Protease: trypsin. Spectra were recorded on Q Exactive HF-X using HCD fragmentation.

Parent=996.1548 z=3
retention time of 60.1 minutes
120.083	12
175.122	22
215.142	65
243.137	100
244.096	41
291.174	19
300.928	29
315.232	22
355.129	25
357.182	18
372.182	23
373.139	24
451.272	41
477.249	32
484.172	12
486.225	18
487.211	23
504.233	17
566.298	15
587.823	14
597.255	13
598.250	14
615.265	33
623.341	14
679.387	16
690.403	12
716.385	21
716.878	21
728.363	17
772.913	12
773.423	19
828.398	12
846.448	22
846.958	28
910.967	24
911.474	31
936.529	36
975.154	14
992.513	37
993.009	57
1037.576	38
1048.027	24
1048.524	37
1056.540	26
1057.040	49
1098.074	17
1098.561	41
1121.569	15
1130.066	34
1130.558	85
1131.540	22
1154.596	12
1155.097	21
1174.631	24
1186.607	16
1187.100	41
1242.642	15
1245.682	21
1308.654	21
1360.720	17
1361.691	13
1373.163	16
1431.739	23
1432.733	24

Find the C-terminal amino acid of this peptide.
Arginine, i.e. R.

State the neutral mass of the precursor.
2985.443 Da, calculated as (m/z − 1.00728) × 3.

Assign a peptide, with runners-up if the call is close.
IEEDQLM(ox)QYEFIADAHTGSILDLYR
Est. probability: 99%

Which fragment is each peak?
120.083 imm(F), 175.122 y1, 215.142 a2, 243.137 b2, 244.096 int DQ, 355.129 int EDQ-H2O, 357.182 int DQL, 372.182 b3, 373.139 int EDQ, 451.272 y3, 486.225 int EDQL, 487.211 b4, 566.298 y4, 587.823 y10(2+), 597.255 b5-H2O, 598.250 b5-NH3, 615.265 b5, 623.341 y11(2+), 679.387 y5, 716.385 y13(2+), 728.363 b6, 772.913 y14(2+), 846.448 y15(2+), 846.958 y15(2+) M+1, 910.967 y16(2+), 911.474 y16(2+) M+1, 936.529 y8, 992.513 y17(2+), 993.009 y17(2+) M+1, 1037.576 y9, 1048.027 y18-NH3(2+), 1048.524 y18-NH3(2+) M+1, 1056.540 y18(2+), 1057.040 y18(2+) M+1, 1130.066 y19(2+), 1130.558 y19(2+) M+1, 1154.596 y20-CH4SO(2+), 1155.097 y20-CH4SO(2+) M+1, 1174.631 y10, 1186.607 y20(2+), 1187.100 y20(2+) M+1, 1245.682 y11, 1360.720 y12, 1431.739 y13, 1432.733 y13 M+1